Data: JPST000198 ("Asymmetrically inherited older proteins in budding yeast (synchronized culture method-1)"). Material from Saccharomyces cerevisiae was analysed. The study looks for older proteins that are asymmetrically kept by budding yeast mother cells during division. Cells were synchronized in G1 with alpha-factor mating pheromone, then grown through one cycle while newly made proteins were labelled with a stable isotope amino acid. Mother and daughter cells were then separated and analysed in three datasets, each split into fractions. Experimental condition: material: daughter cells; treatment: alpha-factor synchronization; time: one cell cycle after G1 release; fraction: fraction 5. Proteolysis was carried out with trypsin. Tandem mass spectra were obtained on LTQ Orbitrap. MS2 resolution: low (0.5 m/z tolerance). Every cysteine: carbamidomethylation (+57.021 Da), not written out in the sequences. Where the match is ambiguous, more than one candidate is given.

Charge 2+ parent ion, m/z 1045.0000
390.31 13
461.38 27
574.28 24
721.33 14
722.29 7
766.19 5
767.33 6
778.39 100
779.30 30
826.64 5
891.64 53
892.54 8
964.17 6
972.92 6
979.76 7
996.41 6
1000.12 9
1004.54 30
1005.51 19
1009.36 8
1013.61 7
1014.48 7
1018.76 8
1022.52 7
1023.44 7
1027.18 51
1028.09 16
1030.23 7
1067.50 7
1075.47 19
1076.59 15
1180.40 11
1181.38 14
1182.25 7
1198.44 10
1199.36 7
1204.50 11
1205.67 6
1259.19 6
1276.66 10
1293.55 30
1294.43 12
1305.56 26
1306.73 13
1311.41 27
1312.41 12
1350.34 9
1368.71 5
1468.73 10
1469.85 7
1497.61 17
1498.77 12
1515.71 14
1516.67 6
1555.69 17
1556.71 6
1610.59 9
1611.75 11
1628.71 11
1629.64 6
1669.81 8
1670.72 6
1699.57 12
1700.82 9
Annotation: y7 778.39, y8 891.64, y9 1004.54, y7 isotope 779.30, b13-H2O 1293.55, y4 461.38, b13 1311.41, y12 1305.56, y5 574.28, y9 isotope 1005.51, y10 1075.47, y14 1555.69, b15-H2O 1497.61, y10 isotope 1076.59, y6 721.33, b12-NH3 1181.38, b15 1515.71, y12 isotope 1306.73, y3 390.31, b13 isotope 1312.41, b17 1699.57, b13-H2O isotope 1294.43, b15-H2O isotope 1498.77, y11 1204.50, b16 1628.71, b12-H2O 1180.40, b16-NH3 1611.75, y13 1468.73, b12 1198.44, b16-H2O 1610.59, y15 1669.81, y8 isotope 892.54, y13 isotope 1469.85, b11-H2O 1067.50, y6 isotope 722.29, b12 isotope 1199.36, b10 1014.48, b12-NH3 isotope 1182.25, y15 isotope 1670.72, y18 2+ 972.92, b16 isotope 1629.64, y14 isotope 1556.71, b10-H2O 996.41, b8-NH3 767.33, y11 isotope 1205.67, b15 isotope 1516.67, b14 1368.71, b8-H2O 766.19
Proposed sequence: GSSGMNSYTEALLGFIANEK 99%
Mods: none
Elemental formula: C90H141N23O32S
Monoisotopic mass: 2087.9834 Da
Bond coverage: 14 of 19
Measured neutral mass: 2087.985 Da